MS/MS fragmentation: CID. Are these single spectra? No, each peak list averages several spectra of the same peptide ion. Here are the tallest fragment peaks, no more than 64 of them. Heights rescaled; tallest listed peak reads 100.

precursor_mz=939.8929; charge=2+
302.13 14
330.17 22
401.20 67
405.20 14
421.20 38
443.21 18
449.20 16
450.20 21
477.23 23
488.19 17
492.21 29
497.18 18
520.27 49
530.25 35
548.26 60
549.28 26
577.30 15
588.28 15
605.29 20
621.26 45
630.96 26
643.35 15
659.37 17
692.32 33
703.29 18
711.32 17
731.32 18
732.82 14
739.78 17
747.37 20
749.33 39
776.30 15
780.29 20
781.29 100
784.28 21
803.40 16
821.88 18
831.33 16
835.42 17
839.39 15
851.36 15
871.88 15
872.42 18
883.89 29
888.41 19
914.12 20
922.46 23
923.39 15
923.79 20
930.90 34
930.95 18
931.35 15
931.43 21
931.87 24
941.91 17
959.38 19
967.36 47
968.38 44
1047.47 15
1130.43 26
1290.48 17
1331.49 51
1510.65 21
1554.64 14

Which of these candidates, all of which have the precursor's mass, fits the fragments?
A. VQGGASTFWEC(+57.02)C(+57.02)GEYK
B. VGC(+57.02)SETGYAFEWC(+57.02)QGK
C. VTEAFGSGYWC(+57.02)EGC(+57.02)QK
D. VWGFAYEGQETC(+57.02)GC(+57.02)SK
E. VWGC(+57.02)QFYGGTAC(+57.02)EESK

(C)
Series b and y, matched ions: 0 for A, 1 for B, 13 for C, 0 for D and 1 for E.

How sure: very strong, 99%
Annotation: TEA internal (302.13); b(3) (330.17); b(4) (401.20); TEAF internal (449.20); y(4) (492.21); a(5) (520.27); b(5)-18 (530.25); b(5) (548.26); b(6) (605.29); y(5) (621.26); b(7) (692.32); b(8)-18 (731.32); y(12)^2 (739.78); b(8) (749.33); y(6) (781.29); y(14)-17^2 (831.33); parent-18^2 (930.90); parent-17^2 (931.35); parent-17^2 isotope (931.87); y(7) (967.36); y(8) (1130.43); y(11) (1331.49)